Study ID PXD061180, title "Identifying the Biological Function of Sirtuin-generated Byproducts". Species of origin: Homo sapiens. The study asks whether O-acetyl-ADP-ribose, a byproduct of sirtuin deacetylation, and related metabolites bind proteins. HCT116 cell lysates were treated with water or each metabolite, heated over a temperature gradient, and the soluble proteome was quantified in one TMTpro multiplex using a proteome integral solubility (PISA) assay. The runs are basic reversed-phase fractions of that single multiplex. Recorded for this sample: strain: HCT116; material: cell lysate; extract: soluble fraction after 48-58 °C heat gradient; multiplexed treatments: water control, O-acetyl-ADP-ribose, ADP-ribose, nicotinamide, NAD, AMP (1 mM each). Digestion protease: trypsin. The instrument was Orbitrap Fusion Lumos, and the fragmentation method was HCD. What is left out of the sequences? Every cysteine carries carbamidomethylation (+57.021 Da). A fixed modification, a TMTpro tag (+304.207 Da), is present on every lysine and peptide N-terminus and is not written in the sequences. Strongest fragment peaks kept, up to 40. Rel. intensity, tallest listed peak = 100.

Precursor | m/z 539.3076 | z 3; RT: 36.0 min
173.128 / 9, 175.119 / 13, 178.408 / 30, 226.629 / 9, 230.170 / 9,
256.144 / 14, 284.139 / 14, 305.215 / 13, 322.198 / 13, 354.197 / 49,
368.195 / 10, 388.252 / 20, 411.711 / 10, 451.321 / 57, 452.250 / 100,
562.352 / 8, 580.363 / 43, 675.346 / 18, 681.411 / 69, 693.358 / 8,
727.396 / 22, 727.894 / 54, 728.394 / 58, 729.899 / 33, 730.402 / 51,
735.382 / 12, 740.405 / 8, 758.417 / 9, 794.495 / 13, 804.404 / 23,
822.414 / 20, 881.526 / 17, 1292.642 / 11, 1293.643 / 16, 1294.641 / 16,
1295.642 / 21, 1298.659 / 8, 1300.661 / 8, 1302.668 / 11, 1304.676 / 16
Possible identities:
1. M[+15.9949]PWSITEK | 0.99
Molecular formula: C61[13C]14H120N12[15N]4O20S
Monoisotopic mass: 1614.8937 Da
Error: +4.5 ppm
Intensity explained: 41%
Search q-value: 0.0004
From protein: Exosome complex exonuclease RRP44 (DIS3, Q9Y2L1)
Taxon: Homo sapiens
Neutral mass: 1614.901 Da
Explained peaks: 305.215: cleaved tag; 451.321: y(1); 452.250: b(1); 562.352: y(2)-18; 580.363: y(2); 681.411: y(3); 735.382: b(3); 758.417: b(4)-64; 794.495: y(4); 804.404: b(4)-18; 822.414: b(4); 881.526: y(5)